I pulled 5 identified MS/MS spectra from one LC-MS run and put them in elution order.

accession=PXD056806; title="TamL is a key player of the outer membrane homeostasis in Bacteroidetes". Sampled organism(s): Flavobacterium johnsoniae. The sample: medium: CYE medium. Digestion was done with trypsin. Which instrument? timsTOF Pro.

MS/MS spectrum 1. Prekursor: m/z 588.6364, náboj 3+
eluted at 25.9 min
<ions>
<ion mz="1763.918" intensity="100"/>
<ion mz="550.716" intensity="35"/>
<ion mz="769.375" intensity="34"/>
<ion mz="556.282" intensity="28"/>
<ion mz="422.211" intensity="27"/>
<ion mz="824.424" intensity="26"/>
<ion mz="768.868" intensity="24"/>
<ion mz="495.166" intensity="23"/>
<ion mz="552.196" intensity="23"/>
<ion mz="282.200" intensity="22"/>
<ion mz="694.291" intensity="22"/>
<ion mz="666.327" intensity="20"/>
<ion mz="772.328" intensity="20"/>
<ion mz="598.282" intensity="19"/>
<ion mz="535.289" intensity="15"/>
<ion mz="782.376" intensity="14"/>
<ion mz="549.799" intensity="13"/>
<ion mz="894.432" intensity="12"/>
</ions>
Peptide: VKAEGQEKEVMLMGSK
Assignment confidence: 90%
Other candidates: none found
Mods: none
Calculated monoisotopic mass: 1762.8957 Da
Mass error: -4.7 ppm
Taxon: Flavobacterium johnsoniae
Marked peaks: 769.375 -> y14^2 13C, 422.211 -> y4, 824.424 -> y15-17^2, 768.868 -> y14^2, 666.327 -> y6, 535.289 -> y5, 549.799 -> b10^2, 894.432 -> y8

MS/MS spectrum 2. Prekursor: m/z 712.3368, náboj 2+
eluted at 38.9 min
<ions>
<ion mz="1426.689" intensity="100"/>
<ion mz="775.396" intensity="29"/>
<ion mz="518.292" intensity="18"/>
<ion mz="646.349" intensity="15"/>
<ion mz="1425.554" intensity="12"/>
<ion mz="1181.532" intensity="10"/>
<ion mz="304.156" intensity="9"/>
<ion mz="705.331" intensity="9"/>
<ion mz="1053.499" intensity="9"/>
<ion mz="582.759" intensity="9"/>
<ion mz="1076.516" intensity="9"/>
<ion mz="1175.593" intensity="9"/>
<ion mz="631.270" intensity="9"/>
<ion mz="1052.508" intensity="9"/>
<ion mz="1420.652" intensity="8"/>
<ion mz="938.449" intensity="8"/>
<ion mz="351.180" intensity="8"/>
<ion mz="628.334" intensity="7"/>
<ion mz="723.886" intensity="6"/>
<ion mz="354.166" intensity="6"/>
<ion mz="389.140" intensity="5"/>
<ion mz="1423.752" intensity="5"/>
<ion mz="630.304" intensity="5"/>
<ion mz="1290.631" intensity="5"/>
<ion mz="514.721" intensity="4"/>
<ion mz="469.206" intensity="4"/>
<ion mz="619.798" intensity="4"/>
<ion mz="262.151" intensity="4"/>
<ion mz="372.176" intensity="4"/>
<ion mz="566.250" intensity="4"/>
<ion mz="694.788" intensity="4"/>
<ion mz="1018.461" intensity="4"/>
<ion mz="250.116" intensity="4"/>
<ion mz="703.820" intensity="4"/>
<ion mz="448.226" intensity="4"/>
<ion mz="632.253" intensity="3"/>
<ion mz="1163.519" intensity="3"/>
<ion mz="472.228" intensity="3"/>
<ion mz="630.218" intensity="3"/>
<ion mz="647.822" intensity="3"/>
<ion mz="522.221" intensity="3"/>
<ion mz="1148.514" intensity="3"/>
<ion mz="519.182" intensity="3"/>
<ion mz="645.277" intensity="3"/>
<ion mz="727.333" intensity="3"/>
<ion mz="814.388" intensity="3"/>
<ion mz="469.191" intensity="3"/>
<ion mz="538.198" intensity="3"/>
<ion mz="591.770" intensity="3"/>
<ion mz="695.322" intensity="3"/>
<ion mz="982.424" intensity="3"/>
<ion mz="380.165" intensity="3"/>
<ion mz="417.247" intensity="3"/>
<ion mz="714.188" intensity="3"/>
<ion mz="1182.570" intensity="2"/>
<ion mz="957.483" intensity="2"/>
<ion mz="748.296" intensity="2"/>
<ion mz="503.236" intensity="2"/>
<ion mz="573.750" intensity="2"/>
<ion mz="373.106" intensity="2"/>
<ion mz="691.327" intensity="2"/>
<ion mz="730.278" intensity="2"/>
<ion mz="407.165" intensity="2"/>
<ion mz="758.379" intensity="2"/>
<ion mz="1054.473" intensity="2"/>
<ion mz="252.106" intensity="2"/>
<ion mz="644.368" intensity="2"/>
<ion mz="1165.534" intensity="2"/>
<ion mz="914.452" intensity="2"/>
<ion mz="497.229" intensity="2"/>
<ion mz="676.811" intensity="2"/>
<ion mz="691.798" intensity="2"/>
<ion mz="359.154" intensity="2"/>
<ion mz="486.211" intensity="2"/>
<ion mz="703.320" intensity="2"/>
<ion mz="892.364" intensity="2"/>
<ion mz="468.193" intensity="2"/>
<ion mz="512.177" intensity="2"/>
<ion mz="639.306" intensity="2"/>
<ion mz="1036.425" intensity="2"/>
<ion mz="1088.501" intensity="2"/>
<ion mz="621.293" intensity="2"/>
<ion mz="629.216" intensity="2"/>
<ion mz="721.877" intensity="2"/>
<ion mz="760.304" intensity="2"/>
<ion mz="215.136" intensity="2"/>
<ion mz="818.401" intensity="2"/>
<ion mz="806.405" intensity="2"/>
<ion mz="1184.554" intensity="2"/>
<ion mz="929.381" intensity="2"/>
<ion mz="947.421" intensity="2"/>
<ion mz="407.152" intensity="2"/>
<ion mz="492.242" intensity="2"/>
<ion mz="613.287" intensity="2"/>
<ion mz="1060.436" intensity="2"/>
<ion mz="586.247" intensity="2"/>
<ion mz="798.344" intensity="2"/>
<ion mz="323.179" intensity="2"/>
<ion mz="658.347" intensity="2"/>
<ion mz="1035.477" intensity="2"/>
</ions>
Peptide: EIENYEQTLER
Assignment confidence: 99%
Other candidates: none found
Mods: none
Calculated monoisotopic mass: 1422.6627 Da
Mass error: -2.6 ppm
Taxon: Flavobacterium johnsoniae
Marked peaks: 775.396 -> y6, 518.292 -> y4, 646.349 -> y5, 1181.532 -> y9, 304.156 -> y2, 582.759 -> y9-17^2, 631.270 -> b5-18, 1052.508 -> y8, 938.449 -> y7, 628.334 -> y5-18, 354.166 -> b3-18, 372.176 -> b3, 703.820 -> parent-17^2, 632.253 -> b5-17, 1163.519 -> y9-18, 647.822 -> y10^2, 522.221 -> int YEQT, 469.191 -> b4-17, 417.247 -> y3, 758.379 -> y6-17, 359.154 -> int EQT, 486.211 -> b4, 703.320 -> parent-18^2, 639.306 -> y10-17^2, 760.304 -> b6-18, 215.136 -> a2, 407.152 -> int ENY, 1035.477 -> y8-17

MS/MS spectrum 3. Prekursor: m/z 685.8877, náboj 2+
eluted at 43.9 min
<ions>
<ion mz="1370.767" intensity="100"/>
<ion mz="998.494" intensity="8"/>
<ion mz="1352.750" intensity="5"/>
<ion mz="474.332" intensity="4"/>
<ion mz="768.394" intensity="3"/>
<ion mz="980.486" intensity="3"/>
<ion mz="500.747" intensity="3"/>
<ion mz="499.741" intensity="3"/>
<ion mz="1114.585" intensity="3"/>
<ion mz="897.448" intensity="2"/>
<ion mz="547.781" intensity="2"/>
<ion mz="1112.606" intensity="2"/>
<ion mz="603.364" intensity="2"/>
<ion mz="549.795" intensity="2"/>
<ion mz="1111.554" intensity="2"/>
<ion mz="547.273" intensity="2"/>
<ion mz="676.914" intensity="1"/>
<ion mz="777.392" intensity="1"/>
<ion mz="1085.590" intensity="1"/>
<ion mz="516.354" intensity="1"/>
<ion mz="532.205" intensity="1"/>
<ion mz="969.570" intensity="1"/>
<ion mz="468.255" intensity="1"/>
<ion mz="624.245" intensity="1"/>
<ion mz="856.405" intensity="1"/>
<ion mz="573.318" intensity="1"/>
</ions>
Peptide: VRPDSNVETLLK
Assignment confidence: 90%
Other candidates: none found
Mods: none
Calculated monoisotopic mass: 1369.7565 Da
Mass error: +3.1 ppm
Marked peaks: 998.494 -> b9, 474.332 -> y4, 768.394 -> b7, 980.486 -> b9-18, 499.741 -> b9^2, 897.448 -> b8, 547.781 -> b10-17^2, 603.364 -> y5, 549.795 -> y10-17^2, 1111.554 -> b10, 547.273 -> b10-18^2, 468.255 -> b4

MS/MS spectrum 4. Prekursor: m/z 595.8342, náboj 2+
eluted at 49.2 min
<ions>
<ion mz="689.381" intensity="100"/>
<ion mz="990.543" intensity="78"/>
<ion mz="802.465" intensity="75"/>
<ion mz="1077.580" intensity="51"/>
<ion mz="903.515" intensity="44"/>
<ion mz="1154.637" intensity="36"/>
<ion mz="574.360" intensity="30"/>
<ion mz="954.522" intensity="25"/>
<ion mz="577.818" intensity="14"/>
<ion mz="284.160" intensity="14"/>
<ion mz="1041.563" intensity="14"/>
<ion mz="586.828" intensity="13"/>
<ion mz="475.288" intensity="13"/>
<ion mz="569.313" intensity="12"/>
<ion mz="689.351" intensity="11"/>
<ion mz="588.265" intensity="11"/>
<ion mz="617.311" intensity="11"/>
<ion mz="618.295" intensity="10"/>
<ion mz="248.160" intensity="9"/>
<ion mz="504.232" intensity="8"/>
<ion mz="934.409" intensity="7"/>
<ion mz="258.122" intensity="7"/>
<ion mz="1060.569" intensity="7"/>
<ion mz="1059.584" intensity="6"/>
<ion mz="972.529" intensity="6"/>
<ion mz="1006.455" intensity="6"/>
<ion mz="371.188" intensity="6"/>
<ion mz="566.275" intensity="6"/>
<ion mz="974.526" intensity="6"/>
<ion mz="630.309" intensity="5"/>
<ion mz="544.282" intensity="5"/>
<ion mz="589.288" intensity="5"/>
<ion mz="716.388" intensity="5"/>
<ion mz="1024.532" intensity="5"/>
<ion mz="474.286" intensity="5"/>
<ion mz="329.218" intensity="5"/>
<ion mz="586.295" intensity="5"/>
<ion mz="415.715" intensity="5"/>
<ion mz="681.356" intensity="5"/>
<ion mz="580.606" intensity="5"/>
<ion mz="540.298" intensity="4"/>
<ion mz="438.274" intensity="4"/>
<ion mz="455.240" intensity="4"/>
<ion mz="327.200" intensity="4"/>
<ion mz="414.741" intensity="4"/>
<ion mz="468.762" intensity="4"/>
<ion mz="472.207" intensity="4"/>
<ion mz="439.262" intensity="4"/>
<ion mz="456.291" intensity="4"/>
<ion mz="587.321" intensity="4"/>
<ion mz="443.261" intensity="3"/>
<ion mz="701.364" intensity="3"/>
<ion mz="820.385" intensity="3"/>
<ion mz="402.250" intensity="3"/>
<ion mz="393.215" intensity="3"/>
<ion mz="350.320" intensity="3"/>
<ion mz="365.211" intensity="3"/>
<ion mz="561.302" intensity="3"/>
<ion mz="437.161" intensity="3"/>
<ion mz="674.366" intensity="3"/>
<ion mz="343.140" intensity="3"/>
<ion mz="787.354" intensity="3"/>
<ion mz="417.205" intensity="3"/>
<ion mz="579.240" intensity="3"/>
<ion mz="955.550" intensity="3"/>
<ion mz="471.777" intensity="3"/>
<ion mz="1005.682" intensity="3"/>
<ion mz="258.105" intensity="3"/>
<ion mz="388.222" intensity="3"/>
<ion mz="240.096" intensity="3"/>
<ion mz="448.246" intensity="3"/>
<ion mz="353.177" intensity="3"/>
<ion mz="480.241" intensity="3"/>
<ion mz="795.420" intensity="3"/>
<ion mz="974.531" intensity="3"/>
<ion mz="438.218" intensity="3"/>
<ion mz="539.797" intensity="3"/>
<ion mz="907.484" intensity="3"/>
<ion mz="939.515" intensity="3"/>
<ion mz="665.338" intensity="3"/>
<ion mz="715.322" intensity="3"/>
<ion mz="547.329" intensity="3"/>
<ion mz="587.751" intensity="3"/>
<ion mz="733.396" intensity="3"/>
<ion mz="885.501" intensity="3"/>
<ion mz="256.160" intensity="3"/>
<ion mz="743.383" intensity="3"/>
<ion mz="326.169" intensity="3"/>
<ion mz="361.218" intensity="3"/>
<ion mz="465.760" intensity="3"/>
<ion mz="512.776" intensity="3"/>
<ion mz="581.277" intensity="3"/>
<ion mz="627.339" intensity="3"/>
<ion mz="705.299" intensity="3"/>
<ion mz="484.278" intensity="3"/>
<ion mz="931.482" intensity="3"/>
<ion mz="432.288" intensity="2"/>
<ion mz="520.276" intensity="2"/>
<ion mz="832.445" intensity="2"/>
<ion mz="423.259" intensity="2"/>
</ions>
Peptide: LSSTLDVNITK
Assignment confidence: 99%
Other candidates: none found
Mods: none
Calculated monoisotopic mass: 1189.6554 Da
Mass error: -1.3 ppm
Marked peaks: 689.381 -> y6, 990.543 -> y9, 802.465 -> y7, 1077.580 -> y10, 903.515 -> y8, 574.360 -> y5, 586.828 -> parent-18^2, 475.288 -> y4, 617.311 -> b6, 248.160 -> y2, 972.529 -> y9-18, 371.188 -> b4-18, 716.388 -> b7, 327.200 -> int VNI, 587.321 -> parent-17^2, 443.261 -> y8-18^2, 885.501 -> y8-18, 484.278 -> b5-18

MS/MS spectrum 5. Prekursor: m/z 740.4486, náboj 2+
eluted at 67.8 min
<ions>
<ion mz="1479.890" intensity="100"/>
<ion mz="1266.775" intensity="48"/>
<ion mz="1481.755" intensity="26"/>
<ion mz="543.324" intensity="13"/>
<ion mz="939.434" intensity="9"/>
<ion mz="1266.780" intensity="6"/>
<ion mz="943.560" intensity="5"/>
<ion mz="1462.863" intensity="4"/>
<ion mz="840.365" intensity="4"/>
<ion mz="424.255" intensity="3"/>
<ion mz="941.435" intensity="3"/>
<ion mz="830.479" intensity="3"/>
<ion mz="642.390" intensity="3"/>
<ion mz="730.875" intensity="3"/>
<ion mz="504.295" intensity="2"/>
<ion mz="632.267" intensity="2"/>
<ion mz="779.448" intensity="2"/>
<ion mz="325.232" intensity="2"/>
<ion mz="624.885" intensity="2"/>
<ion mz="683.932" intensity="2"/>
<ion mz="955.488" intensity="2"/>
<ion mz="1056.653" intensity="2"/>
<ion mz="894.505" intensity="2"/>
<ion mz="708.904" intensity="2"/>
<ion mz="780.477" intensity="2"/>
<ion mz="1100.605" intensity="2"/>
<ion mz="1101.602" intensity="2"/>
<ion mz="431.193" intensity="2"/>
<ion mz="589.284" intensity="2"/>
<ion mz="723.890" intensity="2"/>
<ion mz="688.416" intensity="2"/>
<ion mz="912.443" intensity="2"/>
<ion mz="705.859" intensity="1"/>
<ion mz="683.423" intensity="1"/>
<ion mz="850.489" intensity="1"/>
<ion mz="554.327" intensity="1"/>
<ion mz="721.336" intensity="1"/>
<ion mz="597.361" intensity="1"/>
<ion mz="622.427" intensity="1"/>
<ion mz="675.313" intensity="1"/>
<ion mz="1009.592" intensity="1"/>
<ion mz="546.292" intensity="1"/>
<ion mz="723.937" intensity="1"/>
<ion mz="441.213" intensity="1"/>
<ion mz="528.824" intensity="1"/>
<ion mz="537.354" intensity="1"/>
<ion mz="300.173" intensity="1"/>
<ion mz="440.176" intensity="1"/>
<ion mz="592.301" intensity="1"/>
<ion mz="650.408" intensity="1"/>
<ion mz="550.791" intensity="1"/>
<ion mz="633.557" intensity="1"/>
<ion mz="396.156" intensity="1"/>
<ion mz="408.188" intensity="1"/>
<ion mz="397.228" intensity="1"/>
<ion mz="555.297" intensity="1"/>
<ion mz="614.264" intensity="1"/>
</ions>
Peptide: NVPLILGERDILK
Assignment confidence: 90%
Other candidates: none found
Mods: none
Calculated monoisotopic mass: 1478.8821 Da
Mass error: +0.4 ppm
Taxon: Flavobacterium johnsoniae
Marked peaks: 1479.890 -> parent, 1266.780 -> y11, 943.560 -> y8, 424.255 -> b4, 830.479 -> y7, 624.885 -> y11-18^2, 1056.653 -> y9, 683.423 -> y12^2, 528.824 -> y9^2